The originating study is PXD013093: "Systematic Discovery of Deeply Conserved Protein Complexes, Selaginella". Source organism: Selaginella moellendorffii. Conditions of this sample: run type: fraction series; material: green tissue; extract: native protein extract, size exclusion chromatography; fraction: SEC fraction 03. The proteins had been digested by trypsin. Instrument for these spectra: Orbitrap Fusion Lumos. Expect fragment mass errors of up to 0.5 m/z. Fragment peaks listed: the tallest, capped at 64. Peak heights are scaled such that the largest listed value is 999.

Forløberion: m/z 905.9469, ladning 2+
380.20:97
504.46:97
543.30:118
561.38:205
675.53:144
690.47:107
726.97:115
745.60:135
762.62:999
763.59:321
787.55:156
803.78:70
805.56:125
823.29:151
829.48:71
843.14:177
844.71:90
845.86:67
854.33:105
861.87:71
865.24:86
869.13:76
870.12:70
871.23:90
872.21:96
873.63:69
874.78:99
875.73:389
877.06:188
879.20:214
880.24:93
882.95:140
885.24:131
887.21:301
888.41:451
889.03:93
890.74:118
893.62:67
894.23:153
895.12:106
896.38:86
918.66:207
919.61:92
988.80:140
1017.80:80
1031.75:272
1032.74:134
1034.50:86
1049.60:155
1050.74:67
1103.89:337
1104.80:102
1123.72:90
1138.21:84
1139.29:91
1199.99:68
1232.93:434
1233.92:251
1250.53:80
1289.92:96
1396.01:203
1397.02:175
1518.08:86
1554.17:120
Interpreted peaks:
| m/z | ion |
|---|---|
| 504.46 | y4 |
| 675.53 | y6 +NG |
| 762.62 | y7 +S |
| 875.73 | y8 +I |
| 988.80 | y9 +L |
| 1103.89 | y10 +D |
| 1232.93 | y11 +E |
| 1396.01 | y12 +Y |
| 1554.17 | y14 +GT |
| 823.29 | b7 |
| 1049.60 | b9 +LI |
| 1250.53 | b11 +SN |
| 1518.08 | b14 +GPL |
| 745.60 | y7-NH3 |
| 690.47 | b6-H2O |
| 805.56 | b7-H2O |
| 918.66 | b8-H2O |
| 1031.75 | b9-H2O |
| 561.38 | b5-H2O or y5 |
| 763.59 | y7 isotope |
| 1032.74 | b9-H2O isotope |
| 1050.74 | b9 isotope |
| 1104.80 | y10 isotope |
| 1233.92 | y11 isotope |
| 1397.02 | y12 isotope |
Top hit: EQGTYEDLISNGPLFK [secure]
Mods: none
Chemical formula: C81H123N19O28
Theoretical neutral mass: 1809.8785 Da
Bonds covered: 11 of 15
Observed mass: 1809.879 Da